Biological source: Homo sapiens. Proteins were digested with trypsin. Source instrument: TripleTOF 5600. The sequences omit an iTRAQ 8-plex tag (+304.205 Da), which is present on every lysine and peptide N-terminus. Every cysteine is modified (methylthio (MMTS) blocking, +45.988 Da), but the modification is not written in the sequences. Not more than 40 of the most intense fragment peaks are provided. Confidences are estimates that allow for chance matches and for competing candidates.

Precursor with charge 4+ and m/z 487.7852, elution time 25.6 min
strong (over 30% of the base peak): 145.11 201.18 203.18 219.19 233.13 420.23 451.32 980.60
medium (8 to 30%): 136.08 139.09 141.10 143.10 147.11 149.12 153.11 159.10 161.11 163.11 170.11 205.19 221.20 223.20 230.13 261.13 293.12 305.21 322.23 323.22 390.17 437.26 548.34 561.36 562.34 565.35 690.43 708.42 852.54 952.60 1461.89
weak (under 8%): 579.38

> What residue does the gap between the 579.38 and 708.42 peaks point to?
Peak-to-peak difference 129.04; matches glutamate (E), residue mass 129.04.

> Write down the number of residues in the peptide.
8 amino acid residues.

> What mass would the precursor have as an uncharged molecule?
It is 1947.112 Da, since (m/z − 1.00728) × 4 gives that value.

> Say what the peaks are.
- 451.32: y1
- 579.38: y2
- 708.42: y3
- 420.23: b1
- 852.54: b2
- 980.60: b3
- 561.36: y2-H2O
- 562.34: y2-NH3
- 952.60: a3
- 136.08: imm Y
- 305.21: whole tag

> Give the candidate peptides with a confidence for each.
DKQPYEQK
Estimated probability: 0.99

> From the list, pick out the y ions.
y1, y2 and y3.

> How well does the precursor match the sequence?
Theory gives m/z 487.7871; the error is then -3.9 ppm.